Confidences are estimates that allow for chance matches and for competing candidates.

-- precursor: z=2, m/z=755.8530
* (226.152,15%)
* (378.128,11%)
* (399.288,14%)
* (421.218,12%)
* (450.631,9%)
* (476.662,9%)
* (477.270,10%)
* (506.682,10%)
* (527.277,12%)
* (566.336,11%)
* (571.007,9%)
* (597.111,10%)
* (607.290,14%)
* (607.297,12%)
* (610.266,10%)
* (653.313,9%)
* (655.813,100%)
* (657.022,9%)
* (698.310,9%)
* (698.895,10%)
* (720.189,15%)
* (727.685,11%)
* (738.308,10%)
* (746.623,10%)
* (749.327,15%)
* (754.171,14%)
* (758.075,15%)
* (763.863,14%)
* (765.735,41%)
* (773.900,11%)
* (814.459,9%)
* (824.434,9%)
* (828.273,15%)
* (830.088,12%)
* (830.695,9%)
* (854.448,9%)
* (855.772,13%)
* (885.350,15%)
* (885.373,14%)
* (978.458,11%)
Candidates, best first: {"AEPKTVYWDRDM": 0.90}
Modified residues: none | Calculated mass: 1509.6922 Da | Precursor error: -0.5 ppm | Intensity explained: 24% | Cleavages seen: 4 of 11 | Precursor neutral mass: 1509.691 Da | Order not fixed by the main ion series: A1-E2, K4-T5, Y7-M12
Ion assignments:
y10²⁺: 655.81
y6: 885.35
y9²⁺: 607.29
b5: 527.28

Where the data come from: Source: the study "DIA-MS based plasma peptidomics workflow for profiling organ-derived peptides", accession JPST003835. Derived from Mus musculus. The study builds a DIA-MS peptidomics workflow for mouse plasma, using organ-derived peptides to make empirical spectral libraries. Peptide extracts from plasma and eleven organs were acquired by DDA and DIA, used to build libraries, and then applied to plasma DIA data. Recorded for this sample: material: kidney; extract: endogenous peptide extract. Sample preparation did not include digestion with a protease. For these measurements the instrument was timsTOF HT.